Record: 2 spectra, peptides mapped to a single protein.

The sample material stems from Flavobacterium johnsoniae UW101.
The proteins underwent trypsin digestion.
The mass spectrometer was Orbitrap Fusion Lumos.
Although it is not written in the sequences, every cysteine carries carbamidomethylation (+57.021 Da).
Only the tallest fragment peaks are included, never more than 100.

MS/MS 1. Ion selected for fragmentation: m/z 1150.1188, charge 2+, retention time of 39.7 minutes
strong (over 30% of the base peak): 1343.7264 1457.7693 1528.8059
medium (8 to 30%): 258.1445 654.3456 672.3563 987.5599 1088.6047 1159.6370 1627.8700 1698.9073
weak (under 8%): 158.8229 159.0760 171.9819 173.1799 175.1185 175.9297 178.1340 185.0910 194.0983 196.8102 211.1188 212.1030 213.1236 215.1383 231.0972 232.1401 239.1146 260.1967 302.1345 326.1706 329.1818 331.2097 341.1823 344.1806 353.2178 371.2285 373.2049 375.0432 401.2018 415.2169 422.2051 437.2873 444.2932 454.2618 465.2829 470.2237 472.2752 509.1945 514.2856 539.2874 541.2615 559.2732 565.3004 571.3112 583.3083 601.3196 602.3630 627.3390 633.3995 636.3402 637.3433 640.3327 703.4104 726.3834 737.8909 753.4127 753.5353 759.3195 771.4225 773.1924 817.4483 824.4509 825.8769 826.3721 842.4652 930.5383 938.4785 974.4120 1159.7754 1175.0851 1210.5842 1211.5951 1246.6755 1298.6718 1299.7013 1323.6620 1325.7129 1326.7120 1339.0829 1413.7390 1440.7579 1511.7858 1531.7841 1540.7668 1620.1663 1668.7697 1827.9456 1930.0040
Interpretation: TGVLTEAVANPSATGINTSALVGR 0.99
Fragment annotation: 1343.7264 (y14) | 1528.8059 (y16) | 1457.7693 (y15) | 1088.6047 (y11) | 987.5599 (y10) | 1627.8700 (y17) | 654.3456 (b7-H2O) | 258.1445 (b3) | 672.3563 (b7) | 1159.6370 (y12) | 1698.9073 (y18) | 1326.7120 (y14-NH3) | 232.1401 (y2) | 753.4127 (b8-H2O) | 817.4483 (y8) | 1246.6755 (y13) | 302.1345 (int(TEA)) | 371.2285 (b4) | 842.4652 (b9) | 824.4509 (b9-H2O) | 215.1383 (int(LT)) | 212.1030 (int(NP)) | 1440.7579 (y15-NH3) | 1827.9456 (y19) | 1325.7129 (y14-H2O) | 583.3083 (b6-H2O) | 472.2752 (b5) | 331.2097 (y3) | 703.4104 (y7) | 444.2932 (y4) | 231.0972 (int(TE)) | 771.4225 (b8) | 1511.7858 (y16-NH3) | 930.5383 (y9) | 159.0760 (b2) | 601.3196 (b6) | 602.3630 (y6) | 401.2018 (int(TEAV)) | 454.2618 (b5-H2O) | 415.2169 (int(LTEA)) | 326.1706 (int(LTE-H2O)) | 344.1806 (int(LTE)) | 329.1818 (int(INT)) | 353.2178 (b4-H2O) | 373.2049 (int(TSAL)) | 175.1185 (y1) | 185.0910 (int(PS))

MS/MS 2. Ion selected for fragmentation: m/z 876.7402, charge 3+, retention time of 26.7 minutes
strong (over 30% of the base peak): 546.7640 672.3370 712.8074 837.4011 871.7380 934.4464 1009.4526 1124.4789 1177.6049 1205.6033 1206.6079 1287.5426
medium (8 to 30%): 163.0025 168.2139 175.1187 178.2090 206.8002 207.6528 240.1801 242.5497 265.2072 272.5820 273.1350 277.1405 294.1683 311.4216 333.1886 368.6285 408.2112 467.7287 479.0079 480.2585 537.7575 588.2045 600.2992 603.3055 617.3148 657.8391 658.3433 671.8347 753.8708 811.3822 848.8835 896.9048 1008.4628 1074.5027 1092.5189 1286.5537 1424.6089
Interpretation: HRNPQSVDGTIHYDGNGYHFTGR 0.99
Fragment annotation: 837.4011 (y7) | 934.4464 (b8) | 1206.6079 (b11 M+1) | 1177.6049 (a11) | 1205.6033 (b11) | 546.7640 (b10++) | 1286.5537 (y11) | 537.7575 (b10-H2O++) | 1092.5189 (b10) | 617.3148 (y5) | 1074.5027 (b10-H2O) | 671.8347 (b12++) | 294.1683 (b2) | 333.1886 (y3) | 467.7287 (b8++) | 603.3055 (b11++) | 480.2585 (y4) | 277.1405 (b2-NH3) | 1008.4628 (y9) | 408.2112 (b3) | 175.1187 (y1)

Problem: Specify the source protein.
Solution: Candidate beta-1,3-glucanase Glycoside hydrolase family 16 (Fjoh_4177, A5FC91).

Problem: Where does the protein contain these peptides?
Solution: HRNPQSVDGTIHYDGNGYHFTGR (169-191), TGVLTEAVANPSATGINTSALVGR (394-417).

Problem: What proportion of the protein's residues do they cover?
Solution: Out of 1316 residues, 47; that is 4%.